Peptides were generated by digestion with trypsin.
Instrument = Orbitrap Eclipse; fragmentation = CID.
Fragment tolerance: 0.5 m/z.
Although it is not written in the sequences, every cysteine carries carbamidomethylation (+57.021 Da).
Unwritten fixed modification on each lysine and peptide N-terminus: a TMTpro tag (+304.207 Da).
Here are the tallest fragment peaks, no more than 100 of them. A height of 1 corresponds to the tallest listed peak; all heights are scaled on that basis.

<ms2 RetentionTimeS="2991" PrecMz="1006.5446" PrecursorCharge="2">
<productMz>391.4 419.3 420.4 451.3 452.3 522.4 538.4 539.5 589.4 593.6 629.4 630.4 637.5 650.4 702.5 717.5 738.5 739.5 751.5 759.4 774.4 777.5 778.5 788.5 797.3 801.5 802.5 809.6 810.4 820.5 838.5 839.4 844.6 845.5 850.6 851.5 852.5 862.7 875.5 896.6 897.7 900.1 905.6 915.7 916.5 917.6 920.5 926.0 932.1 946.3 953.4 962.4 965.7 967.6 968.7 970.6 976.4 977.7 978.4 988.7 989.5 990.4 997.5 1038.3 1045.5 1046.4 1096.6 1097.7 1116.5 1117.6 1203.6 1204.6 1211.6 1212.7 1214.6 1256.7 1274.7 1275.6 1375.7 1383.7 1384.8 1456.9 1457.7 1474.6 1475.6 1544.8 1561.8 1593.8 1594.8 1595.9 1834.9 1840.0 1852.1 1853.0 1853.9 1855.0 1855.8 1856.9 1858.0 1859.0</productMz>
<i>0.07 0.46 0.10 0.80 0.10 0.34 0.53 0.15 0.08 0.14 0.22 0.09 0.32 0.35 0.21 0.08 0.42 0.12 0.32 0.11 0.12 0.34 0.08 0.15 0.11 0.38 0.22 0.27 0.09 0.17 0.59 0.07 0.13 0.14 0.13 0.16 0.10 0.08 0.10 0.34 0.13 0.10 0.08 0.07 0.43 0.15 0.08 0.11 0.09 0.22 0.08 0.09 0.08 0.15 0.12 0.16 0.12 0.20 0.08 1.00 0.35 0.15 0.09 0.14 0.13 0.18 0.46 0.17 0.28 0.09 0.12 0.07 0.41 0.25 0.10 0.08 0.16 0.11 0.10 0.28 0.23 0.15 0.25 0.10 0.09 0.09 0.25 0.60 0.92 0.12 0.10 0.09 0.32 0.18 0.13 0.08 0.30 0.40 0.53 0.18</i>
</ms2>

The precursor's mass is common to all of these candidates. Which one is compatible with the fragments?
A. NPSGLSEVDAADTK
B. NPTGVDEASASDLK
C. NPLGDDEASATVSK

C
How many b and y ions does each candidate match? 10 for A, 5 for B and 23 for C.

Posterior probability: 0.99
Annotation:
451.3,y1+
1593.8,y13+
538.4,y2+
1096.6,y8+
419.3,b1+
916.5,b6+
738.5,y4+
1211.6,y9+
801.5,b5+
896.6,y6+
637.5,y3+
1116.5,b8+
1383.7,y11+
809.6,y5+
1561.8,b13+
1212.7,y9+ 13C
1457.7,b12-NH3+
1384.8,y11+ 13C
629.4,b3+
802.5,b5+ 13C
1097.7,y8+ 13C
1274.7,b10+
539.5,y2+ 13C
967.6,y7+
917.6,b6+ 13C
897.7,y6+ 13C
1045.5,b7+
1203.6,b9+
739.5,y4+ 13C
1275.6,b10+ 13C
1474.6,b12+
452.3,y1+ 13C
1375.7,b11+
420.4,b1+ 13C
1544.8,b13-NH3+
630.4,b3+ 13C
1475.6,b12+ 13C
997.5,precursor-H2O++
1117.6,b8+ 13C
810.4,y5+ 13C
1256.7,b10-H2O+
1204.6,b9+ 13C
391.4,a1+